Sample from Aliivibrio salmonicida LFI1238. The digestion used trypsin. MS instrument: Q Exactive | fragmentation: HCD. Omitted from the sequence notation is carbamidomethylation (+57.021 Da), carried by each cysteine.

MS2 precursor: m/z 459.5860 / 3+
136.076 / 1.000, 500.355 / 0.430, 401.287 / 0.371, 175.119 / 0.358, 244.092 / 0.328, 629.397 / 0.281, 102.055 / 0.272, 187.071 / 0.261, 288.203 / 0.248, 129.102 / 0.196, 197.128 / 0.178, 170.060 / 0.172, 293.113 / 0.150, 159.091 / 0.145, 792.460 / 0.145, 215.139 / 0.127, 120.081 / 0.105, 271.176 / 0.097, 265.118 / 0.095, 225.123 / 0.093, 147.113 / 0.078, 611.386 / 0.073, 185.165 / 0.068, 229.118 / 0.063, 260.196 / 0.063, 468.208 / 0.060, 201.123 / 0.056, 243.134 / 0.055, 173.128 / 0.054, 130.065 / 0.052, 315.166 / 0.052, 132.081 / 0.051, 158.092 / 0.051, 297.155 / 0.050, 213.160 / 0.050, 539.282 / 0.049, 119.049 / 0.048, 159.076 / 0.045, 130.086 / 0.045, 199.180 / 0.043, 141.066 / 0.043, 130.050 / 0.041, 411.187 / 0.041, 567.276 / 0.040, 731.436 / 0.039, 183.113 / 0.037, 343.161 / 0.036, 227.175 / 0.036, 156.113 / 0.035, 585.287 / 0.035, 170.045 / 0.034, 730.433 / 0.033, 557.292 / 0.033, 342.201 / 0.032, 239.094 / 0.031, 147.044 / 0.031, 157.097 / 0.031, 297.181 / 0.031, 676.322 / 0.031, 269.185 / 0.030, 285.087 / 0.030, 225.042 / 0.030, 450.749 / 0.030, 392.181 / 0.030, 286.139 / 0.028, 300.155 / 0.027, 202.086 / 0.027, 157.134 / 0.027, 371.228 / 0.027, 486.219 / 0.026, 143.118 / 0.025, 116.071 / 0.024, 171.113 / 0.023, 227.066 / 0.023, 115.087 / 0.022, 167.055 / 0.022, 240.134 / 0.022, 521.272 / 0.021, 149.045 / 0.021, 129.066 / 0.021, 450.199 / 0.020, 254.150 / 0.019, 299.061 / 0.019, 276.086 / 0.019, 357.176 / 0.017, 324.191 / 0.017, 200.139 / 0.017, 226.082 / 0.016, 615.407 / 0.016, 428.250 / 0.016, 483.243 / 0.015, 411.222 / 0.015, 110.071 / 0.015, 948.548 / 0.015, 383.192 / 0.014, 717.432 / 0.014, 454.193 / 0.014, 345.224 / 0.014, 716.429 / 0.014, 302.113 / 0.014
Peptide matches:
1) ELGEGVYEVILR | 0.99
Modifications: none | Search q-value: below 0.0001 | Taxon: Aliivibrio salmonicida | Precursor neutral mass: 1375.736 Da | Residues the ladder does not order: E1-L2
Explained peaks: a1 (102.06), int(GV-28) (129.10), immonium Y (136.08), int(LG-28) (143.12), int(GV) (157.10), y1-17 (158.09), int(GE-28) (159.08), int(LG) (171.11), y1 (175.12), int(VI-28) (185.17), int(GE) (187.07), int(IL-28) (199.18), int(EV-28) (201.12), int(VI) (213.16), a2 (215.14), b2-18 (225.12), int(GEG-18) (226.08), int(IL) (227.18), int(EV) (229.12), b2 (243.13), int(GEG) (244.09), int(YE-28) (265.12), y2-17 (271.18), int(EGV) (286.14), y2 (288.20), int(YE) (293.11), b3 (300.16), int(EVI-18) (324.19), int(EVI) (342.20), int(GEGV) (343.16), int(LGEG) (357.18), int(VYE) (392.18), y3 (401.29), b4-18 (411.19), b5-18 (468.21), b5 (486.22), y4 (500.36), a6 (557.29), b6-18 (567.28), b6 (585.29), y5-18 (611.39), y5 (629.40), y6 (792.46), y8 (948.55)